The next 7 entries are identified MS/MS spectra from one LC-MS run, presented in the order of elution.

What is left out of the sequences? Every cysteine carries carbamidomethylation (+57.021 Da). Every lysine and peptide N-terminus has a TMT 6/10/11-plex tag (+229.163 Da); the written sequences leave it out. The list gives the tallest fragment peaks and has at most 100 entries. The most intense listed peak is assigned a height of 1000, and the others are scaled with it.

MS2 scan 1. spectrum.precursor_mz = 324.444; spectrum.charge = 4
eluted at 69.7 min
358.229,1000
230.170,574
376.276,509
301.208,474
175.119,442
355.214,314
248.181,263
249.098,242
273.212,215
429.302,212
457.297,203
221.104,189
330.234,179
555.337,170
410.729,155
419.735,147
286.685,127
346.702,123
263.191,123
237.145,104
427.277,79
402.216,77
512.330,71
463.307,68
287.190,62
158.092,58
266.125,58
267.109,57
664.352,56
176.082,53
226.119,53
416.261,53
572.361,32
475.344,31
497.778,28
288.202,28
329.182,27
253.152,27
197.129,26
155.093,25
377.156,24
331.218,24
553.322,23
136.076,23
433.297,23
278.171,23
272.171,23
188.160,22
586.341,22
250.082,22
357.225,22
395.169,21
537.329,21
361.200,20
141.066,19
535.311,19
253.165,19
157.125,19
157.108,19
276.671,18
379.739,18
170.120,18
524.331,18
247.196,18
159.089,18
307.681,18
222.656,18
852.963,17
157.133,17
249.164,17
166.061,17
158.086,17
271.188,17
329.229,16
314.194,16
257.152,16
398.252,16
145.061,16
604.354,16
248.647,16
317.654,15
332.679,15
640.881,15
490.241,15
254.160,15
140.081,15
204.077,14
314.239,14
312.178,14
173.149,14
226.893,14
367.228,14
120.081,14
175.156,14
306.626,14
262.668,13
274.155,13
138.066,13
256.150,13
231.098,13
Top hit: AGVEHQLRR
How sure: very high, 99%
Theoretical neutral mass: 1293.7469 Da
Matched intensity: 67%
Cleavages seen: 8 of 8
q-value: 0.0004
Protein: Aurora kinase A (AURKA, O14965)
Ions assigned: b2 358.229, intact tag 230.170, b1 301.208, y1 175.119, y5++ 355.214, internal EH-H2O 249.098, a1 273.212, a3 429.302, b3 457.297, a2 330.234, y4-NH3 555.337, y6-H2O++ 410.729, y6++ 419.735, y4++ 286.685, y5-NH3++ 346.702, y5+++ 237.145, y3-NH3 427.277, y1-NH3 158.092, internal HQ 266.125, internal EH 267.109, y4 572.361, y8++ 497.778, internal EHQ-H2O 377.156, y2 331.218, y4-NH3++ 278.171, b4 586.341, internal EHQ 395.169, internal HQLR 535.311, y1-H2O 157.108, y3++ 222.656, y2-NH3 314.194, internal QLR 398.252

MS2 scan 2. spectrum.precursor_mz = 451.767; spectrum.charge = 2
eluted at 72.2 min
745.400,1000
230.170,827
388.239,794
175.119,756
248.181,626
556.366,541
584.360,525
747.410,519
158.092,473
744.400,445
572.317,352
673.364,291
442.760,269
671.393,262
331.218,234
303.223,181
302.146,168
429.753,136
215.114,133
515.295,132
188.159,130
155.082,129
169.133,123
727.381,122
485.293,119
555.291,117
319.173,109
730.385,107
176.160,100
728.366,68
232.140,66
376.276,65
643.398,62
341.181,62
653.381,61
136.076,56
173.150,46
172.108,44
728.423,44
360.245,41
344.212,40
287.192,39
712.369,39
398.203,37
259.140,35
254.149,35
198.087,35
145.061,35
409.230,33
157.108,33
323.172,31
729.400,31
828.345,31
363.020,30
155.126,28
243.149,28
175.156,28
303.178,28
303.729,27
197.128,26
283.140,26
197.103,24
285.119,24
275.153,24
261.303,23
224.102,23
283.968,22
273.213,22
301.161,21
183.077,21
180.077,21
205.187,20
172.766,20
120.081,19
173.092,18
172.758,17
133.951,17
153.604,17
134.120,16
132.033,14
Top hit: TGPVSGR
How sure: very high, 99%
Theoretical neutral mass: 901.5184 Da
Matched intensity: 59%
Cleavages seen: 6 of 6
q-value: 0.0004
Protein: Probable E3 ubiquitin-protein ligase DTX2 (DTX2, Q86UW9)
Ions assigned: intact tag 230.170, b2 388.239, y1 175.119, a4 556.366, b4 584.360, y1-NH3 158.092, y6 572.317, p-H2O++ 442.760, b5 671.393, b1 331.218, a1 303.223, y3-NH3 302.146, y2-NH3 215.114, y5 515.295, internal GP 155.082, internal PV-CO 169.133, b3 485.293, y6-NH3 555.291, y3 319.173, y2 232.140, a5 643.398, internal GPVS 341.181, b5-H2O 653.381, a2 360.245, internal GPV 254.149, internal SG 145.061, y1-H2O 157.108, internal PV 197.128, y3-H2O 301.161

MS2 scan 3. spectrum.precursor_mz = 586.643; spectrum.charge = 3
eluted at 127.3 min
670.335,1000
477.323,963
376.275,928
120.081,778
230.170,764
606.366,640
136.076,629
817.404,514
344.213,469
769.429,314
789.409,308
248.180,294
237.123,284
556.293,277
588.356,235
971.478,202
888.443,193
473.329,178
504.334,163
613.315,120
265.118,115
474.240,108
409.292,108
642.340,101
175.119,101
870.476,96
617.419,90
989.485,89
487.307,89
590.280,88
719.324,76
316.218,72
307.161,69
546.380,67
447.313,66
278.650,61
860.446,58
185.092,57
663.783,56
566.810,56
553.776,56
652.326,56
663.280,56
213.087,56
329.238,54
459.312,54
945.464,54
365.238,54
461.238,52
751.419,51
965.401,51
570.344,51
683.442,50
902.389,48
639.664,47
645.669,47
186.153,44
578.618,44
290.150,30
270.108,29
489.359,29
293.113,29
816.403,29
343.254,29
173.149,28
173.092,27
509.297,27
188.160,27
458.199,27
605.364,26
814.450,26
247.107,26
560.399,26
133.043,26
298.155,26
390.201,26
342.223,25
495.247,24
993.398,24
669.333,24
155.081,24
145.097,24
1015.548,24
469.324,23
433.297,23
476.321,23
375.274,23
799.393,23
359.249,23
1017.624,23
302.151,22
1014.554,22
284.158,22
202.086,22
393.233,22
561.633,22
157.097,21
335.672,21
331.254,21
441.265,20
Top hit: NPDGGFATYETK
How sure: very high, 99%
Theoretical neutral mass: 1756.9038 Da
Matched intensity: 75%
Cleavages seen: 11 of 11
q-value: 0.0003
Protein: Lanosterol synthase (LSS, P48449)
Ions assigned: b5 670.335, y2 477.323, y1 376.275, imm(F) 120.081, intact tag 230.170, y3 606.366, imm(Y) 136.076, b6 817.404, b1 344.213, y4 769.429, a6 789.409, internal TY-CO 237.123, b3 556.293, y3-H2O 588.356, b8-H2O 971.478, b7 888.443, b4 613.315, internal TY 265.118, a5 642.340, y5 870.476, b8 989.485, a1 316.218, a7 860.446, internal PD-CO 185.092, b5-H2O 652.326, internal PD 213.087, y2-H2O 459.312, y4-H2O 751.419, internal PDG 270.108, internal YE 293.113, internal AT 173.092, internal TY-H2O 247.107, internal AT-H2O 155.081, internal AT-CO 145.097, b6-H2O 799.393, y1-NH3 359.249, b2 441.265

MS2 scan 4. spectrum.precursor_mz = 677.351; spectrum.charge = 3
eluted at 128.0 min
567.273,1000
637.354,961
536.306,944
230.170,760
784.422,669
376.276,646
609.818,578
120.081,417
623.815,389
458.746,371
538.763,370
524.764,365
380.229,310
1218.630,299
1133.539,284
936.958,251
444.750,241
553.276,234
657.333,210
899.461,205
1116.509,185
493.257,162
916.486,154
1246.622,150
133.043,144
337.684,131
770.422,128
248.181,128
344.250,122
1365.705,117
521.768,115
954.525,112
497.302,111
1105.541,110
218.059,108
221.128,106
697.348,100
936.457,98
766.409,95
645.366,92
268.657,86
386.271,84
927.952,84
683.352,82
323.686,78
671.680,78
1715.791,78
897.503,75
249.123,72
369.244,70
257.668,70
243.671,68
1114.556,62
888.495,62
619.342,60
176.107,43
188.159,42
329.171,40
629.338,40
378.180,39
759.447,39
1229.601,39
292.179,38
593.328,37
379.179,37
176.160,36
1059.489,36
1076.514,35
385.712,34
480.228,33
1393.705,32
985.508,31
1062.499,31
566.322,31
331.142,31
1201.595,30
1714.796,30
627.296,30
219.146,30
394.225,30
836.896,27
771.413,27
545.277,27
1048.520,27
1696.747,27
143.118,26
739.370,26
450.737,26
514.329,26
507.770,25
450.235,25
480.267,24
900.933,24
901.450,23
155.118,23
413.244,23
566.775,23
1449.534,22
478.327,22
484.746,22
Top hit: RQCLECGLFTCK
How sure: very high, 99%
Theoretical neutral mass: 2029.0313 Da
Matched intensity: 70%
Cleavages seen: 11 of 11
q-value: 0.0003
Protein: Melanophilin (MLPH, Q9BV36)
Ions assigned: b7++ 567.273, y3 637.354, y2 536.306, intact tag 230.170, y4 784.422, y1 376.276, imm(F) 120.081, b8++ 623.815, b5++ 458.746, b6++ 538.763, a8 1218.630, b7 1133.539, b3-NH3 657.333, b5-NH3 899.461, b7-NH3 1116.509, b5 916.486, b8 1246.622, imm(C(cam)) 133.043, b3++ 337.684, b4-NH3 770.422, y6 954.525, b2-NH3 497.302, a7 1105.541, internal CG 218.059, internal FT-CO 221.128, b9++ 697.348, y4-H2O 766.409, y2++ 268.657, b1 386.271, p-NH3+++ 671.680, y5 897.503, internal FT 249.123, b2++ 257.668, y7 1114.556, a5 888.495, y3-H2O 619.342, b3-NH3++ 329.171, b8-NH3 1229.601, b6-NH3 1059.489, b6 1076.514, b4-NH3++ 385.712, internal CGL 331.142, b4++ 394.225, a6 1048.520, b5-NH3++ isotope 450.737, b2 514.329, b5-NH3++ 450.235

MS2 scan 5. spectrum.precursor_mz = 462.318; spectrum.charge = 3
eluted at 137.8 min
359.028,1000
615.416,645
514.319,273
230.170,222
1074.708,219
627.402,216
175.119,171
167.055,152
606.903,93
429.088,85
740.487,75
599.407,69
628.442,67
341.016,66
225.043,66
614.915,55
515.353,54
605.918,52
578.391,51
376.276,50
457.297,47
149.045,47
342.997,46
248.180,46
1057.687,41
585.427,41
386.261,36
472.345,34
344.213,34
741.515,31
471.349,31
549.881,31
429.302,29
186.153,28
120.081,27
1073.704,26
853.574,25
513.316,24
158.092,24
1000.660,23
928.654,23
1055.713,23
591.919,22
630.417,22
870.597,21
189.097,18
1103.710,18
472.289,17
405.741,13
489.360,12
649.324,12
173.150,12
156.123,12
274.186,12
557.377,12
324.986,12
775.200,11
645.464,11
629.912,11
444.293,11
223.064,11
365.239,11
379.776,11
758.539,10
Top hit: GGLGLILKR
How sure: very high, 99%
Theoretical neutral mass: 1383.9331 Da
Matched intensity: 30%
Cleavages seen: 8 of 8
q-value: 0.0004
Protein: 26S proteasome non-ATPase regulatory subunit 10 (PSMD10, O75832)
Ions assigned: b4 514.319, intact tag 230.170, b5 627.402, y1 175.119, b6 740.487, a5 599.407, y2-NH3 515.353, b8++ 605.918, b3 457.297, b2 344.213, y4-NH3 741.515, y8++ 549.881, a3 429.302, b7 853.574, y1-NH3 158.092, y6 928.654, y3 645.464, y4++ 379.776, y4 758.539

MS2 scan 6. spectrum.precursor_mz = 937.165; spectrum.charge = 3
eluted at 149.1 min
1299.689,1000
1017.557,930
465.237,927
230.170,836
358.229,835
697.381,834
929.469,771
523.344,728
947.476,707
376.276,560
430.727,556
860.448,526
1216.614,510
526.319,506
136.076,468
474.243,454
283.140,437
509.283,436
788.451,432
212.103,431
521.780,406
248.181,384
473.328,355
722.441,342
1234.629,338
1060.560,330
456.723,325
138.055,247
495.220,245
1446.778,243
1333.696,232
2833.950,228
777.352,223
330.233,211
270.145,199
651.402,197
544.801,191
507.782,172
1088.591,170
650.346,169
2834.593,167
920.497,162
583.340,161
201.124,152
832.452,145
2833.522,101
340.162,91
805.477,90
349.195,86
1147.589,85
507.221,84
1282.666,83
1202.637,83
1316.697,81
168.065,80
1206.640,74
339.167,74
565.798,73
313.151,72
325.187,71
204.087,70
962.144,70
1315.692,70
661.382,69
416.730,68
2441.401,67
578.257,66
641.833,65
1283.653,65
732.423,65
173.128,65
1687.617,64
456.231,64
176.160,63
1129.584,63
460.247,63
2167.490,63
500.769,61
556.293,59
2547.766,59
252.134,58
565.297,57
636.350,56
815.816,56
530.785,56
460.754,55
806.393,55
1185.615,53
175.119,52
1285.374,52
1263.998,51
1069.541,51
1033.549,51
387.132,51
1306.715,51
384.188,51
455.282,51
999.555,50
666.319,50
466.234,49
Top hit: QPAGNYSLSSVLPNAPDM[+15.9949]AQFK
How sure: high, 90%
Theoretical neutral mass: 2808.4522 Da
Matched intensity: 61%
Cleavages seen: 16 of 21
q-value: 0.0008
Protein: ADP-ribosylation factor GTPase-activating protein 3 (ARFGAP3, Q9NP61)
Ions assigned: y10-CH4SO 1299.689, y7-CH4SO 1017.557, intact tag 230.170, b1 358.229, b5 697.381, b7-H2O 929.469, y2 523.344, b7 947.476, y1 376.276, b6 860.448, b10-H2O 1216.614, b3 526.319, imm(Y) 136.076, internal PNA 283.140, internal PN 212.103, y4 722.441, b10 1234.629, b8 1060.560, internal PNAPD 495.220, b12 1446.778, b11 1333.696, a1 330.233, y3 651.402, y8-CH4SO 1088.591, b4 583.340, internal SL 201.124, a6 832.452, internal PAGN 340.162, y5-CH4SO 805.477, b9 1147.589, y9-CH4SO 1202.637, b11-H2O isotope 1316.697, internal LPN 325.187, b11-H2O 1315.692, internal SL-CO 173.128, b9-H2O 1129.584, b2 455.282

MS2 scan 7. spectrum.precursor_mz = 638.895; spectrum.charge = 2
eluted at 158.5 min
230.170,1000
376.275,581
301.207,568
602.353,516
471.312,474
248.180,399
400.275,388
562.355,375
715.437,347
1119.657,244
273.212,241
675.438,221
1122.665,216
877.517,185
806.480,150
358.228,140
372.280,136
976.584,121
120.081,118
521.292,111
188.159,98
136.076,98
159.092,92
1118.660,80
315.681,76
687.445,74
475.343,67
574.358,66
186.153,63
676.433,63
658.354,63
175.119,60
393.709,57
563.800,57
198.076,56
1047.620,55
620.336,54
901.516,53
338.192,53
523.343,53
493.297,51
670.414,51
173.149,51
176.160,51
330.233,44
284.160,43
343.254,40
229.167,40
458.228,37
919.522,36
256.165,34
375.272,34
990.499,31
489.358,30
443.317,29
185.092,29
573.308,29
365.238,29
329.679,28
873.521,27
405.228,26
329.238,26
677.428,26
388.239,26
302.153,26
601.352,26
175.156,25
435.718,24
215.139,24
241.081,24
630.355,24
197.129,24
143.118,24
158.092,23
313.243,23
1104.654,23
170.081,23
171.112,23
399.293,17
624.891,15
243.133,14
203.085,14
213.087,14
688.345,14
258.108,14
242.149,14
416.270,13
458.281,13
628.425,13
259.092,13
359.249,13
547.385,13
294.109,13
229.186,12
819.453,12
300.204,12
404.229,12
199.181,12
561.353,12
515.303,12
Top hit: AVAMLWK
How sure: very high, 99%
Theoretical neutral mass: 1275.7779 Da
Matched intensity: 61%
Cleavages seen: 6 of 6
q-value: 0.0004
Protein: Succinate dehydrogenase [ubiquinone] cytochrome b small subunit, mitochondrial (SDHD, O14521)
Ions assigned: intact tag 230.170, y1 376.275, b1 301.207, b4 602.353, b3 471.312, b2 400.275, y2 562.355, b5 715.437, a1 273.212, y3 675.438, y5 877.517, y4 806.480, a2 372.280, y6 976.584, imm(W) 159.092, a5 687.445, a4 574.358, b6 901.516, a3 443.317, a6 873.521, internal VAM 302.153, internal VA-CO 143.118, internal VA 171.112, internal AM 203.085, y1-NH3 359.249

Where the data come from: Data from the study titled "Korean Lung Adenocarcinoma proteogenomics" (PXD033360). Taxon: Homo sapiens. Recorded for this sample: material: lung tissue; clinical group: never-smoker lung adenocarcinoma without EGFR or ALK alteration; extract: tryptic peptides, high-pH reversed-phase fraction, global proteome; fraction: 8. The enzyme used for digestion was trypsin. MS/MS on Q Exactive, fragmentation by HCD.